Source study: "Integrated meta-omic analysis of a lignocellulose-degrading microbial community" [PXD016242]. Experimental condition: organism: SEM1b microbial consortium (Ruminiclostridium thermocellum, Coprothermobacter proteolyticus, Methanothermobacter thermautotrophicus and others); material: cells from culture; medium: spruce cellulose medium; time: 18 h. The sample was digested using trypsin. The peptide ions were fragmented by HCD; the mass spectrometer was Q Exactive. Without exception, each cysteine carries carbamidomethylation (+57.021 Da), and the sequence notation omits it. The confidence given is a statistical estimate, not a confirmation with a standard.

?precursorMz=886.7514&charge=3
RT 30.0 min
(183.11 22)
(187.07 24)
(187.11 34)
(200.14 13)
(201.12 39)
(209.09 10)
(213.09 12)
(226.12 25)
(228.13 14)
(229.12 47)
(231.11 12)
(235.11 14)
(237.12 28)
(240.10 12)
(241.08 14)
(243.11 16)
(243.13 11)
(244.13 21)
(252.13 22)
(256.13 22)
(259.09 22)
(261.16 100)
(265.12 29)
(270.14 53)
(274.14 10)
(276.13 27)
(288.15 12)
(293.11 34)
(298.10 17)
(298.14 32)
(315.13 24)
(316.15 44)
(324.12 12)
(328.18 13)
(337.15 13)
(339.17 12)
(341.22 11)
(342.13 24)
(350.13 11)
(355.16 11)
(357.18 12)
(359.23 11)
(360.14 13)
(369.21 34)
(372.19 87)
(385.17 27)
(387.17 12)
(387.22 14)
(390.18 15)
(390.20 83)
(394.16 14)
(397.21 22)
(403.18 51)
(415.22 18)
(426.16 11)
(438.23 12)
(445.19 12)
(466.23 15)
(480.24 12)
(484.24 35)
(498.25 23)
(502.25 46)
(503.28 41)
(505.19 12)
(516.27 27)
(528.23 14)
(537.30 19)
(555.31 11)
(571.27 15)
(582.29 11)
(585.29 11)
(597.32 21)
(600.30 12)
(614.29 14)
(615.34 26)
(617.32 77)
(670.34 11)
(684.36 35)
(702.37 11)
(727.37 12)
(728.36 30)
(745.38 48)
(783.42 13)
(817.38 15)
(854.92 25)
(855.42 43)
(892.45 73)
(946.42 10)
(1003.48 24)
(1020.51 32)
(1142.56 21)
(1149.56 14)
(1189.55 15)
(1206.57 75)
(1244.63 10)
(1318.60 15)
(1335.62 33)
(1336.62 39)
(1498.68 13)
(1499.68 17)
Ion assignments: b2-H2O 183.11 | int. EG 187.07 | int. SV 187.11 | int. NI-CO 200.14 | b2 201.12 | int. NI 228.13 | int. VE 229.12 | int. TY-CO 237.12 | int. EE-H2O 241.08 | int. QN 243.11 | int. IE 243.13 | y2-NH3 244.13 | int. SSV-H2O 256.13 | int. EE 259.09 | y2 261.16 | int. TY 265.12 | b3-H2O 270.14 | int. SSV 274.14 | int. QF 276.13 | b3 288.15 | int. YE 293.11 | int. SVE-H2O 298.14 | int. GEQ 315.13 | int. SVE 316.15 | int. VEV 328.18 | int. NIE-H2O 339.17 | int. EET-H2O 342.13 | int. YEG 350.13 | int. NIE 357.18 | a4 359.23 | int. EET 360.14 | b4-H2O 369.21 | y3-H2O 372.19 | b4 387.22 | int. FQN 390.18 | y3 390.20 | int. ETY 394.16 | int. SSVE 403.18 | int. SVEV 415.22 | int. SVEE 445.19 | b5-H2O 498.25 | y8-NH3++ 502.25 | y4 503.28 | b5 516.27 | b6-H2O 597.32 | y5-NH3 600.30 | b6 615.34 | y5 617.32 | b7-H2O 684.36 | b7 702.37 | y6-H2O 727.37 | y6-NH3 728.36 | y6 745.38 | b8-H2O 783.42 | y7 892.45 | y8-NH3 1003.48 | y8 1020.51 | b11-H2O 1142.56 | y9 1149.56 | y10-NH3 1189.55 | y10 1206.57 | y11-NH3 1318.60 | y11 1335.62 | y11 isotope 1336.62 | y12 1498.68 | y12 isotope 1499.68
Plausible peptides:
- ISSVEVSVEETYEGEQFQNIENK (99%)
PTMs: none; Molecular formula: C114H176N28O45; Explained intensity: 78%; Bond coverage: 17 of 22; Order not shown by the fragments: I1-S2, V8-T11, N22-K23